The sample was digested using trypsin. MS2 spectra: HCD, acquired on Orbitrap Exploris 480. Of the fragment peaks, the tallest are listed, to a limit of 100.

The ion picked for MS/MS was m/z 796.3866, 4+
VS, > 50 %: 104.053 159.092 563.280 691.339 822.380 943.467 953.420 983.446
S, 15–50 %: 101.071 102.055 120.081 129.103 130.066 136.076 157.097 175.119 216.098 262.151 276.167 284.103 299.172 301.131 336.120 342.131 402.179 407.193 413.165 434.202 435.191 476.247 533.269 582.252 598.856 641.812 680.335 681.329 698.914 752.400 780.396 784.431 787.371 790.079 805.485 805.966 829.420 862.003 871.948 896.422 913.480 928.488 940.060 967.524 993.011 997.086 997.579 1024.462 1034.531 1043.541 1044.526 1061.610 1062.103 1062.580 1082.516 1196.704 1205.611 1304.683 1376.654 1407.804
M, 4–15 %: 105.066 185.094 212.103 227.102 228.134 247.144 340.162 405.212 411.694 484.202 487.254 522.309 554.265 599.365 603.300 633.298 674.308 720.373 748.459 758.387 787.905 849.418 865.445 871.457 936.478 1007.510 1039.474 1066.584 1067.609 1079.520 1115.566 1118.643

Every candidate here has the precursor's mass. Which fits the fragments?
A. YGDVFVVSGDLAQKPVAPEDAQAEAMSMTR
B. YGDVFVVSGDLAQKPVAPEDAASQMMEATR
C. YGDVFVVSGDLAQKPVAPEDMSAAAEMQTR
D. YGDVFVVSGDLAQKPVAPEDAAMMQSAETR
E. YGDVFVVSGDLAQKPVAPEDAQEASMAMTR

Option D.

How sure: near certain
Peak assignments: {"822.380": "y7", "691.339": "y6", "563.280": "y5", "104.053": "imm(M)", "953.420": "y8", "681.329": "b6", "342.131": "PED internal", "1044.526": "b20 2+", "120.081": "imm(F)", "336.120": "b3", "476.247": "y4", "136.076": "imm(Y)", "413.165": "APED internal", "780.396": "b7", "1024.462": "y9", "752.400": "a7", "407.193": "a4", "276.167": "y2", "102.055": "imm(E)", "435.191": "b4", "101.071": "imm(Q)", "175.119": "y1", "913.480": "b18-H2O 2+", "582.252": "b5", "411.694": "y7 2+", "405.212": "y3", "1115.566": "b22 2+", "1039.474": "b10", "554.265": "a5", "674.308": "y6-NH3", "865.445": "b17-NH3 2+", "849.418": "b8-H2O"}